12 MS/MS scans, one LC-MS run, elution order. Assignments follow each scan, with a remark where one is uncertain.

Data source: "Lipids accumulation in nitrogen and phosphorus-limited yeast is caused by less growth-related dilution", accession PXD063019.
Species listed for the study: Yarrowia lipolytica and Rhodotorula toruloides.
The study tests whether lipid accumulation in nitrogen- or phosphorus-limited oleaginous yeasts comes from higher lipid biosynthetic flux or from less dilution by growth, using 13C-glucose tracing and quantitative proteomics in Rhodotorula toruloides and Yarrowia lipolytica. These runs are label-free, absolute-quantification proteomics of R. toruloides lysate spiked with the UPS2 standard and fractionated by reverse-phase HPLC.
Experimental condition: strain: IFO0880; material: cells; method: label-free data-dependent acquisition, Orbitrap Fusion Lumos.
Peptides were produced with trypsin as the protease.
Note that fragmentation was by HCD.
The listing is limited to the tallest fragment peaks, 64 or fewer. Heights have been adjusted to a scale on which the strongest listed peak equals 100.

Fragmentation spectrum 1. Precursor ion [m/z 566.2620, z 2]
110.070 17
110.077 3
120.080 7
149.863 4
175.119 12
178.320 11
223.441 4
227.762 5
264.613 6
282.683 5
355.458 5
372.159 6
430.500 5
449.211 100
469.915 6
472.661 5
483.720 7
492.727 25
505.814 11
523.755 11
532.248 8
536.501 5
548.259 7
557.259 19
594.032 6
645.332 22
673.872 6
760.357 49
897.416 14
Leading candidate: FSHDLNQDR - secure
Chemical formula: C47H70N16O17
Explained intensity: 71%
Fragment annotation:
y1	175.12
y4	532.25
y5	645.33
y6	760.36
y7	897.42
y7^2	449.21
y8^2	492.73
y8-H2O^2	483.72
prec-H2O^2	557.26
imm. H	110.07
imm. F	120.08

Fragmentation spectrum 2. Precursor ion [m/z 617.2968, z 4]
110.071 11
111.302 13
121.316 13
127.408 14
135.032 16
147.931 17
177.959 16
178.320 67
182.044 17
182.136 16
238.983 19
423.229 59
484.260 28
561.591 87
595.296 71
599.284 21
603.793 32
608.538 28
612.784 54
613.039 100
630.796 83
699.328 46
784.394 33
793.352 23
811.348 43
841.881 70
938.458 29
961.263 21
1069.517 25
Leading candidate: RGVNGVNSPGMHNEGDAASRPTSR - probable
Chemical formula: C97H160N38O36S
Explained intensity: 67%
Fragment annotation:
y8^2	423.23
y12^2	630.80
y13^2	699.33
y15^2	793.35
y16^2	841.88
y16^3	561.59
b5	484.26
b8	784.39
b10	938.46
b11	1069.52
b12^2	603.79
b16^2	811.35
prec-H2O^4	612.78
prec-NH3^4	613.04
imm. H	110.07

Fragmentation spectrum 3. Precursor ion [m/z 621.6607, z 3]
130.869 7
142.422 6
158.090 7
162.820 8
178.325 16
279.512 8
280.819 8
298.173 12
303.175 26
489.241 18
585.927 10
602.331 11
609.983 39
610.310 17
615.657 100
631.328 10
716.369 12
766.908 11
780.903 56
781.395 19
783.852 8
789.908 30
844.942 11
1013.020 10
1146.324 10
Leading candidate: QRGPRPQVNNNIGEAGR - probable
Chemical formula: C75H127N31O25
Explained intensity: 64%
Fragment annotation:
y3	303.18
y5	489.24
y6	602.33
y7	716.37
y15^2	789.91
b5^2	298.17
b11^2	631.33
b14^2	780.90
y1-NH3	158.09
y15-NH3^2	781.40
prec-H2O^3	615.66

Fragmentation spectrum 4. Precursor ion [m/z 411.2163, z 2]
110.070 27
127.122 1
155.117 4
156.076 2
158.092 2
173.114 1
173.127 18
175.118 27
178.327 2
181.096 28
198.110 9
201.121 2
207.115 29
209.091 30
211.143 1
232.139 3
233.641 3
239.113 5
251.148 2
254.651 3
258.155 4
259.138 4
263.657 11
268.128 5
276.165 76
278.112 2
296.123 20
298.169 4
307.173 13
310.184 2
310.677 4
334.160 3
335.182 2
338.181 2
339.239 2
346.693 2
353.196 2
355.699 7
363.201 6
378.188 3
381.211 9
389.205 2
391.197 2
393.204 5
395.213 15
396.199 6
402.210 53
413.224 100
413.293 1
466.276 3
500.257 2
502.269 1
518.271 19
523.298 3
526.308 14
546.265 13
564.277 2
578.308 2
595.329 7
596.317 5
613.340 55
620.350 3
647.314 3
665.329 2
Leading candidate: [-17.0265]-QPSLHTR - secure
Chemical formula: C35H56N12O11
Explained intensity: 84%
Fragment annotation:
y1	175.12
y2	276.17
y3	413.22
y4	526.31
y4^2	263.66
y5	613.34
y5^2	307.17
y6^2	355.70
b2	209.09
b3	296.12
b5	546.27
b6	647.31
y1-NH3	158.09
y2-H2O	258.16
y2-NH3	259.14
y3-H2O	395.21
y3-NH3	396.20
y4-H2O^2	254.65
y5-H2O	595.33
y5-NH3	596.32
y5-H2O^2	298.17
y6-H2O^2	346.69
b3-H2O	278.11
b4-H2O	391.20
a2	181.10
a3	268.13
a5	518.27
prec-H2O^2	402.21
internal SL-CO	173.13
internal SL	201.12
internal HT	239.11
internal LH	251.15
internal SLH	338.18
imm. H	110.07

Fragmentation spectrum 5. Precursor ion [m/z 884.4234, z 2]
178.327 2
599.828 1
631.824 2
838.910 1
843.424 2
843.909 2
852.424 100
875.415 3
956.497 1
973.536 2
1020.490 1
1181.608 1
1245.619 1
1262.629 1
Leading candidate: GPMGYPQPGPGGM[+15.9949]PRPR - uncertain
Fragment annotation:
y12	1262.63
y12^2	631.82
y10-CH4SO	973.54
y10-NH3	1020.49
y12-NH3	1245.62
y12-CH4SO^2	599.83
prec-CH4SO^2	852.42
prec-H2O^2	875.42

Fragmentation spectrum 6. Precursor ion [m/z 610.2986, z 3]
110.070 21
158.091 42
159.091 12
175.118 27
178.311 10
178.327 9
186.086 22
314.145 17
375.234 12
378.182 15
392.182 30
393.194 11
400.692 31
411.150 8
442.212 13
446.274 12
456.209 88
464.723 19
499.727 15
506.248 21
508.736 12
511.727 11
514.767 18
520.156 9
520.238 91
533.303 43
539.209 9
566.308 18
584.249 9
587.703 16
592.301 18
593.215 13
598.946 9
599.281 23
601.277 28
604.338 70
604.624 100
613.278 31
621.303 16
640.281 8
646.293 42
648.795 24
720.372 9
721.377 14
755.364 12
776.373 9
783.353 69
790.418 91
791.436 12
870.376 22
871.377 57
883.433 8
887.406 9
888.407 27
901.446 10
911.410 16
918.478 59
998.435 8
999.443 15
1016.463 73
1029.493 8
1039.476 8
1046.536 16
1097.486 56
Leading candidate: SRSWEHQQWASTVAR - secure
Chemical formula: C79H117N27O24
Explained intensity: 59%
Fragment annotation:
y1	175.12
y4	446.27
y5	533.30
y6	604.34
y7	790.42
y8	918.48
y9	1046.54
y10^2	592.30
b5	646.29
b6	783.35
b6^2	392.18
b7	911.41
b7^2	456.21
b8	1039.48
b8^2	520.24
b9^2	613.28
b10^2	648.80
y1-NH3	158.09
y8-NH3	901.45
y9-H2O^2	514.77
b3-NH3	314.15
b8-NH3^2	511.73
b10-NH3^2	640.28
prec-NH3^3	604.62
imm. H	110.07
imm. W	159.09

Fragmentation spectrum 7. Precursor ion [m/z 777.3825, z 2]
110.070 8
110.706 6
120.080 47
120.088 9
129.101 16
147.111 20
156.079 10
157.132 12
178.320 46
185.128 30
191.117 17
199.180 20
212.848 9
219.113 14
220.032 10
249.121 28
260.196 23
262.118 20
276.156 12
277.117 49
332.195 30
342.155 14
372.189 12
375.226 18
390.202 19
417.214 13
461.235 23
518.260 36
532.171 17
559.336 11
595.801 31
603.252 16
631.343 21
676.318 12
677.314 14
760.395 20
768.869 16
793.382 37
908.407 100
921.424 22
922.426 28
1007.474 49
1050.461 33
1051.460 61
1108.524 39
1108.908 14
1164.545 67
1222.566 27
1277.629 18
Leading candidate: IAFNTVDGFQGQEK - secure
Chemical formula: C69H104N18O23
Explained intensity: 38%
Fragment annotation:
y1	147.11
y2	276.16
y4	461.24
y7	793.38
y8	908.41
y9	1007.47
y10	1108.52
y11	1222.57
b2	185.13
b3	332.20
y1-H2O	129.10
y12-H2O^2	676.32
a2	157.13
prec-NH3^2	768.87
imm. F	120.08

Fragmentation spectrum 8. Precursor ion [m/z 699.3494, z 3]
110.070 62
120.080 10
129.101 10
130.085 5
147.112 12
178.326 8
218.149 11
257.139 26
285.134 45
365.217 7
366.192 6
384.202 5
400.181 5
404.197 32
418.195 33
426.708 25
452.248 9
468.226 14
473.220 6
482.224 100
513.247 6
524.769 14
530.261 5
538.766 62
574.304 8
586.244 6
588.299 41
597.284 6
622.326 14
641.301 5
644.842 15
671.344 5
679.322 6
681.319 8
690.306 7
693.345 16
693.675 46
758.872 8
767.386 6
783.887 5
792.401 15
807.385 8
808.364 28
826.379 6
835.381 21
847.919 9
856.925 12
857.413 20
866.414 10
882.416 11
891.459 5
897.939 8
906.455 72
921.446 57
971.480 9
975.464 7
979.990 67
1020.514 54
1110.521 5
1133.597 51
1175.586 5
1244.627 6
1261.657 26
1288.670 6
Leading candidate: HFVEQGHQLVLC[+125.0477]QSFAK - secure
Chemical formula: C95H142N26O26S
Explained intensity: 85%
Fragment annotation:
y1	147.11
y2	218.15
y3	365.22
y4	452.25
y6	808.36
y7	921.45
y8	1020.51
y9	1133.60
y10	1261.66
y13^2	792.40
y14^2	856.93
y15^2	906.46
y16^2	979.99
b2	285.13
b3	384.20
b4	513.25
b5	641.30
b7	835.38
b7^2	418.20
b8^2	482.22
b9^2	538.77
b10	1175.59
b10^2	588.30
b11	1288.67
b11^2	644.84
b12^2	758.87
b14^2	866.41
b16^2	975.46
y1-H2O	129.10
y1-NH3	130.09
y10-NH3	1244.63
y10-H2O^2	622.33
y13-NH3^2	783.89
y14-H2O^2	847.92
y15-NH3^2	897.94
y16-NH3^2	971.48
b3-H2O	366.19
b8-H2O^2	473.22
b14-H2O^2	857.41
a2	257.14
a7	807.39
prec-H2O^3	693.35
prec-NH3^3	693.68
imm. H	110.07
imm. F	120.08

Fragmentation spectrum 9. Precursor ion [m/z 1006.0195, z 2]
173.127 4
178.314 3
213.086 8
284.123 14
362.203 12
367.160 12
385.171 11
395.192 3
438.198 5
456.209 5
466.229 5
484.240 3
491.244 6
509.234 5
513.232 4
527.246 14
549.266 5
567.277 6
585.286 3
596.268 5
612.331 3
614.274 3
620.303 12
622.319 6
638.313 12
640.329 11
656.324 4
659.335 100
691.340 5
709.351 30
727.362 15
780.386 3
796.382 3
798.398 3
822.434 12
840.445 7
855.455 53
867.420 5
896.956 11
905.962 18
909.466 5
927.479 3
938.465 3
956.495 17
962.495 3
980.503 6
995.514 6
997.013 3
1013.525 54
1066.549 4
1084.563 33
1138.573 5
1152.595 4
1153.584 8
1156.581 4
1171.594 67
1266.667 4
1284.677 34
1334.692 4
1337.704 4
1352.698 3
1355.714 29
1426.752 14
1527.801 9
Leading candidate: SLPDATAALSAGTPVPAESQK - secure
Chemical formula: C86H143N23O32
Explained intensity: 88%
Fragment annotation:
y3	362.20
y4	491.24
y6	659.34
y8	855.46
y9	956.50
y10	1013.53
y11	1084.56
y12	1171.59
y13	1284.68
y14	1355.71
y15	1426.75
y16	1527.80
y19^2	905.96
y20^2	962.50
b5	484.24
b6	585.29
b7	656.32
b8	727.36
b9	840.45
b10	927.48
b13	1156.58
b15	1352.70
y10-H2O	995.51
y11-H2O	1066.55
y12-H2O	1153.58
y13-H2O	1266.67
y14-H2O	1337.70
y19-H2O^2	896.96
b4-H2O	395.19
b5-H2O	466.23
b6-H2O	567.28
b7-H2O	638.31
b8-H2O	709.35
b9-H2O	822.43
b10-H2O	909.47
b11-H2O	980.50
b13-H2O	1138.57
b15-H2O	1334.69
a2	173.13
prec-H2O^2	997.01
internal PD	213.09
internal PDA	284.12
internal PDAT	385.17
internal PDATA	456.21
internal PAESQ	513.23
internal PDATAA	527.25

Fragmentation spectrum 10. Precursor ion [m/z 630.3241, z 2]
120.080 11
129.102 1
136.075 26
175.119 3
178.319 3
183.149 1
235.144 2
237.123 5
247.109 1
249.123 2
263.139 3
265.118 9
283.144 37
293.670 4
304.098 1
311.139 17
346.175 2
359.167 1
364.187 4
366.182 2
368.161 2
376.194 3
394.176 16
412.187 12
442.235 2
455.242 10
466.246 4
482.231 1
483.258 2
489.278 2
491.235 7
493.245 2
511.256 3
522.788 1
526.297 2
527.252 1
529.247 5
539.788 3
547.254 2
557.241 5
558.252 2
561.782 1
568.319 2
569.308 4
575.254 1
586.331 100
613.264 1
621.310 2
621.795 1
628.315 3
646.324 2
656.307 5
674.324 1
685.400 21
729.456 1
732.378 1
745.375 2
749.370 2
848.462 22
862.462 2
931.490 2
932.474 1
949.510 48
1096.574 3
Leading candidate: YFTYVPLGSGR - secure
Chemical formula: C60H86N14O16
Explained intensity: 85%
Fragment annotation:
y1	175.12
y4	376.19
y5	489.28
y6	586.33
y6^2	293.67
y7	685.40
y8	848.46
y9	949.51
y10	1096.57
b2	311.14
b3	412.19
b4	575.25
b5	674.32
y4-NH3	359.17
y6-H2O	568.32
y6-NH3	569.31
y10-H2O^2	539.79
b3-H2O	394.18
b4-H2O	557.24
b5-H2O	656.31
a2	283.14
a4	547.25
a5	646.32
internal YV-CO	235.14
internal TY-CO	237.12
internal TY-H2O	247.11
internal FT	249.12
internal YV	263.14
internal TY	265.12
internal TYV-H2O	346.18
internal TYV	364.19
internal FTYV	511.26
imm. F	120.08
imm. Y	136.08

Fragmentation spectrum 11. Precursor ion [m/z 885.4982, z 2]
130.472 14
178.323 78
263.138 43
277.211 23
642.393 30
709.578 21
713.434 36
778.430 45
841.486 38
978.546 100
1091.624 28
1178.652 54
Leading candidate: TLYTLSLHQAPIASVR - probable
Chemical formula: C80H132N22O23
Explained intensity: 65%
Fragment annotation:
y6	642.39
y7	713.43
y8	841.49
y9	978.55
y10	1091.62
y11	1178.65
y14^2	778.43

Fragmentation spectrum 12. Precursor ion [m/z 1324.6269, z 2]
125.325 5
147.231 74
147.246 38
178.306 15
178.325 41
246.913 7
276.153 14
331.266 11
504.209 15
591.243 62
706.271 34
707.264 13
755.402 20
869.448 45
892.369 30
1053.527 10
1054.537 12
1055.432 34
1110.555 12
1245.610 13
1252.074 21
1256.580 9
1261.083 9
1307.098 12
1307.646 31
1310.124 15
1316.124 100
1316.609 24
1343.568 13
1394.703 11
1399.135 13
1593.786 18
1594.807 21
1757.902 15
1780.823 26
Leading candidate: GLREGLENPSGPVSSIYSVDSC[+125.0477]EK - probable
Chemical formula: C112H178N30O42S
Explained intensity: 46%
Fragment annotation:
y2	276.15
y3	504.21
y4	591.24
y5	706.27
y7	892.37
y8	1055.43
b7	755.40
b8	869.45
b10	1053.53
b11	1110.56
prec-NH3^2	1316.12
b10 iso1	1054.54